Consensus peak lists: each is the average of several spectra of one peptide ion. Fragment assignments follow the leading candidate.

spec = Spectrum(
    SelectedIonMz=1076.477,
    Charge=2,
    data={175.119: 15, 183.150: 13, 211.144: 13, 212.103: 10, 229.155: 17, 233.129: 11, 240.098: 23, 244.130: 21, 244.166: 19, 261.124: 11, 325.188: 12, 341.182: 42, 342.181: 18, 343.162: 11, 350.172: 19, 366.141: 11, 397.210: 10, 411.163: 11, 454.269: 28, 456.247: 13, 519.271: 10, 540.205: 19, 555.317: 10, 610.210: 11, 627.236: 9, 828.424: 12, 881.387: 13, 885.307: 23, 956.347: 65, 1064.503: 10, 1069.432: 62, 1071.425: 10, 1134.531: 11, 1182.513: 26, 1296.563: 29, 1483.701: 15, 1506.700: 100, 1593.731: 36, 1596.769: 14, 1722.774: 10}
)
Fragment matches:
| m/z | ion |
|---|---|
| 175.12 | y1 |
| 240.10 | b2-H2O |
| 411.16 | b4-H2O |
| 540.21 | b5-H2O |
| 627.24 | b6-H2O |
| 1064.50 | b10-H2O |
Match: EQGNESPLNIIAC(cys)ENM(ox)VR (60%)

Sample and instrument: The sample under study is from Escherichia coli. MS2 fragmentation method: HCD.